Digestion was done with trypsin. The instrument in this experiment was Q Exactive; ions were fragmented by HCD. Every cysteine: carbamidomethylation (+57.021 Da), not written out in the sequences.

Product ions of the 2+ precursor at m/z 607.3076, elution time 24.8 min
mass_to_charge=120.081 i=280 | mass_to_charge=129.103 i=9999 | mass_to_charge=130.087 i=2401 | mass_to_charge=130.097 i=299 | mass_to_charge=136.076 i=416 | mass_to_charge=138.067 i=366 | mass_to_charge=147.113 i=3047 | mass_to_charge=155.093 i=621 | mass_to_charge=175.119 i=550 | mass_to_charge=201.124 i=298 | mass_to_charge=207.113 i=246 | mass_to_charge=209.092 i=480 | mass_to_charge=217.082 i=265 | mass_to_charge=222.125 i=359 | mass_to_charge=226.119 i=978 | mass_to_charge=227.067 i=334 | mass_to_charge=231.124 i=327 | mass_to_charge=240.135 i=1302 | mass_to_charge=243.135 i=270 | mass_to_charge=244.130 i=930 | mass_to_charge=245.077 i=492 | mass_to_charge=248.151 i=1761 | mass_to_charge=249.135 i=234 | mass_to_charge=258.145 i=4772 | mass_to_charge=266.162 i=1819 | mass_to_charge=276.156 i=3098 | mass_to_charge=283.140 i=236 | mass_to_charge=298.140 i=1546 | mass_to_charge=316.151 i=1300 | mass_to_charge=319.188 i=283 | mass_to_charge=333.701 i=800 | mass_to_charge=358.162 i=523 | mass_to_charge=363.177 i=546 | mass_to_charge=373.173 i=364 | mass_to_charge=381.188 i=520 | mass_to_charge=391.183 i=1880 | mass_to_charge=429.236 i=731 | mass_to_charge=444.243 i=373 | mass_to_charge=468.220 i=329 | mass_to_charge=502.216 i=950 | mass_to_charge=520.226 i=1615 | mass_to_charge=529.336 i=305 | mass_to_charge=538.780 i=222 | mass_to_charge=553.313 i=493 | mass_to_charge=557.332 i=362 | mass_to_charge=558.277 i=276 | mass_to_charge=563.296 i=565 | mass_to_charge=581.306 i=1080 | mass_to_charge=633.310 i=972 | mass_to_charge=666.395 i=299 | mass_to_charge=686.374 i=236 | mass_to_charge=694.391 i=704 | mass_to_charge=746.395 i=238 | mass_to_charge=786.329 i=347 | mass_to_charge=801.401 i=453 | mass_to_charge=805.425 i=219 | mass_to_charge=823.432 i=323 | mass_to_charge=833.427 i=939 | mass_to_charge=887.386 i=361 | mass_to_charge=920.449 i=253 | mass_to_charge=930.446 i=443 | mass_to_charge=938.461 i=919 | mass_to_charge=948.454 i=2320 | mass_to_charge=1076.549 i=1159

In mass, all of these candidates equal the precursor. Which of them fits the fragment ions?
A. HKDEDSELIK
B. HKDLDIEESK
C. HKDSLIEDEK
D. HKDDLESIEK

Selected: C, HKDSLIEDEK.

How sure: near certain, 99%
Peaks accounted for: 147.113 = y1+ +K, 276.156 = y2+ +E, 391.183 = y3+ +D, 520.226 = y4+ +E, 633.310 = y5+ +I, 746.395 = y6+ +L, 833.427 = y7+ +S, 948.454 = y8+ +D, 1076.549 = y9+ +K, 538.780 = y9++, 266.162 = b2+ +HK, 381.188 = b3+ +D, 468.220 = b4+ +S, 581.306 = b5+ +L, 694.391 = b6+ +I, 823.432 = b7+ +E, 938.461 = b8+ +D, 129.103 = y1-H2O+, 130.087 = y1-NH3+, 258.145 = y2-H2O+, 373.173 = y3-H2O+, 502.216 = y4-H2O+, 930.446 = y8-H2O+, 248.151 = b2-H2O+, 249.135 = b2-NH3+, 363.177 = b3-H2O+, 563.296 = b5-H2O+, 805.425 = b7-H2O+, 920.449 = b8-H2O+, 553.313 = a5+, 666.395 = a6+, 201.124 = internal SL, 217.082 = internal ED-CO, 227.067 = internal ED-H2O, 243.135 = internal IE, 244.130 = internal KD, 245.077 = internal ED, 298.140 = internal DSL-H2O, 316.151 = internal DSL, 358.162 = internal IED, 429.236 = internal DSLI, 444.243 = internal KDSL